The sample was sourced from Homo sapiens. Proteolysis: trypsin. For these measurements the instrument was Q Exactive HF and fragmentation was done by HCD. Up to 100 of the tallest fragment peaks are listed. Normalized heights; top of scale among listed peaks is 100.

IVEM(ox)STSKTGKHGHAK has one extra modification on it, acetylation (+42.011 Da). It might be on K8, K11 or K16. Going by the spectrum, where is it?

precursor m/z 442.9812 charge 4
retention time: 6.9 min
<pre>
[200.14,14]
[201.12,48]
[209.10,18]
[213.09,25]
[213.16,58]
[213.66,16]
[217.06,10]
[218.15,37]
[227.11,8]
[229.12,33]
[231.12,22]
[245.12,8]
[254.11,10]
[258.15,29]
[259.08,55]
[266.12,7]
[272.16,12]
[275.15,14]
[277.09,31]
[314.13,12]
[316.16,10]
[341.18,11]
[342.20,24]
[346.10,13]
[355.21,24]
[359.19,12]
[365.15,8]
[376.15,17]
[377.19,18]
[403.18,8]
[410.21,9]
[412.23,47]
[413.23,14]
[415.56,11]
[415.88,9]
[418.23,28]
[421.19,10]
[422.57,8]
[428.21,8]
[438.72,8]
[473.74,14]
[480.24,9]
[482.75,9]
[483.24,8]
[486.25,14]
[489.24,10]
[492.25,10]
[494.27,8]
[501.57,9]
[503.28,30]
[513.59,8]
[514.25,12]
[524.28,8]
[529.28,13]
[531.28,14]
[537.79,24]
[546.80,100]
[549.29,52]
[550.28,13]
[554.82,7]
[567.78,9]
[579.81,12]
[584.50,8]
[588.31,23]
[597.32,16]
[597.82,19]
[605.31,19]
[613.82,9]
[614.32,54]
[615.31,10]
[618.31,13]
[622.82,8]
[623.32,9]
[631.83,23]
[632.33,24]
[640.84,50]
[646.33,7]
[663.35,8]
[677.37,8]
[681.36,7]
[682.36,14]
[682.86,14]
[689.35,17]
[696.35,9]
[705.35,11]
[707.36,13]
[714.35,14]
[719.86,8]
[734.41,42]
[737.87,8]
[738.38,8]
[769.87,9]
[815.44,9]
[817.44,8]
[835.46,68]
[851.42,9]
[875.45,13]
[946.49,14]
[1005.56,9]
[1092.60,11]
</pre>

The modification is on K8: IVEM(ox)STSK(ac)TGKHGHAK. y8^2 at 418.23, y7 at 734.41 and y8 at 835.46: consistent with K8, not with K11. Fits K8, not K16: y4 at 412.23, y5 at 549.29 and y8 at 835.46.

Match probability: 99%
Annotated peaks:
y2-H2O	200.14
y2-NH3	201.12
internal-HA	209.10
b2	213.16
y2	218.15
internal-VE	229.12
internal-SK(ac)	258.15
internal-EM(ox)-H2O	259.08
internal-GHA	266.12
y5^2	275.15
internal-EM(ox)	277.09
b3	342.20
y3	355.21
y7-NH3^2	359.19
internal-VEM(ox)	376.15
internal-HGHA	403.18
y4	412.23
y8^2	418.23
precursor-NH3^4	438.72
b4	489.24
y9-H2O^2	494.27
y9^2	503.28
y10-H2O^2	537.79
y10^2	546.80
y5	549.29
y11^2	597.32
y11^2 isotope	597.82
y12-H2O^2	631.83
y12-NH3^2	632.33
y12^2	640.84
y6	677.37
y13-CH4SO^2	682.36
y13-CH4SO^2 isotope	682.86
y13-H2O^2	705.35
y13^2	714.35
y7	734.41
y14-H2O^2	769.87
y8-H2O	817.44
y8	835.46
y9	1005.56
y10	1092.60